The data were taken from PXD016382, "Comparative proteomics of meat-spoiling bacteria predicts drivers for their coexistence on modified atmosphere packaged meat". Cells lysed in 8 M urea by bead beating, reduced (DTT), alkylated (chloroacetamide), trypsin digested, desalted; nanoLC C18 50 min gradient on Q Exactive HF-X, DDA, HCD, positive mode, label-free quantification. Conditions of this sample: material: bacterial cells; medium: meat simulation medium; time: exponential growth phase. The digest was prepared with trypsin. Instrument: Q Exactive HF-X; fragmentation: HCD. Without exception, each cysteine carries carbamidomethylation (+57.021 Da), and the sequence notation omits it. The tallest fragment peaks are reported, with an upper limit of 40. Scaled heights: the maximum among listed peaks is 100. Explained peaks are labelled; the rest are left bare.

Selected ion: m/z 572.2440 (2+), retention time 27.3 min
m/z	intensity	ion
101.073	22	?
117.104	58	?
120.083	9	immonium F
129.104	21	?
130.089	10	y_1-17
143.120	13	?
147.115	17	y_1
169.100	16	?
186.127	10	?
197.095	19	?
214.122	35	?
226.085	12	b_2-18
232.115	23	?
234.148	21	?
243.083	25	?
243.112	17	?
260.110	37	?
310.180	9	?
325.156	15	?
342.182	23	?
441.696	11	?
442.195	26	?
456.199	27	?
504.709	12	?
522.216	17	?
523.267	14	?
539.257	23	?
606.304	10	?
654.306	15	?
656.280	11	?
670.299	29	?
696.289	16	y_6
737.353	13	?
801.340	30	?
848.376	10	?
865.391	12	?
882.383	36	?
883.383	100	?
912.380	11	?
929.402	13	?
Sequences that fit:
* ENGFACTCGK (possible)
Precursor neutral mass: 1142.473 Da